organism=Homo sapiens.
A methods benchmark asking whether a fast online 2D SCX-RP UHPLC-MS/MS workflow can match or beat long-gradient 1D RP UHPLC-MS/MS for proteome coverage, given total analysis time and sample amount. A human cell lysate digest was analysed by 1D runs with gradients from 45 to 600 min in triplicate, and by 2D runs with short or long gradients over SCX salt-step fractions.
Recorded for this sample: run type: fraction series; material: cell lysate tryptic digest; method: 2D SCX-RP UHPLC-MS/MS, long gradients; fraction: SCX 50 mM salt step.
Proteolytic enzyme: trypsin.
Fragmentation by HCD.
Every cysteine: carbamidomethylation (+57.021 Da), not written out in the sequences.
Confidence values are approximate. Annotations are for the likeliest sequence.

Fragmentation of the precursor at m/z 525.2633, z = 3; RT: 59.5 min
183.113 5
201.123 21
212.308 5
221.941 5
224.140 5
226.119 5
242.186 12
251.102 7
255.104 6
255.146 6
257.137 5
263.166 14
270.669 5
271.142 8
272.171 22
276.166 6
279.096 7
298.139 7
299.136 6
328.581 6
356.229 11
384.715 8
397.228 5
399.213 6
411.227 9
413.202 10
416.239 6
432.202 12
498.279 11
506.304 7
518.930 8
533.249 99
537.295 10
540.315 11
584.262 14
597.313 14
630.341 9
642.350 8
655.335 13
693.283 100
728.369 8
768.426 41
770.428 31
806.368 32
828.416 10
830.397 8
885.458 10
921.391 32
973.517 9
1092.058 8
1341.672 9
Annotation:
- y2 +PR, 272.171
- y3 +C, 432.202
- y4 +T, 533.249
- y5 +C, 693.283
- y6 +L, 806.368
- y7 +D, 921.391
- b2 +IK, 242.186
- b3 +N, 356.229
- b5 +PS, 540.315
- b7 +ID, 768.426
- b7^2, 384.715
- y2-NH3, 255.146
- int. SI-H2O, 183.113
- int. SI, 201.123
- int. NPS, 299.136
- int. PSID, 413.202
Suggested sequence: IKNPSIDLCTCPR, probability 0.99
Modifications: only the fixed ones
Explained intensity: 59%
Protein match: Putative ATP-dependent RNA helicase DHX57 (DHX57, Q6P158)
Position in protein: 1359-1371
Protein's organism: Homo sapiens
Observed mass: 1572.768 Da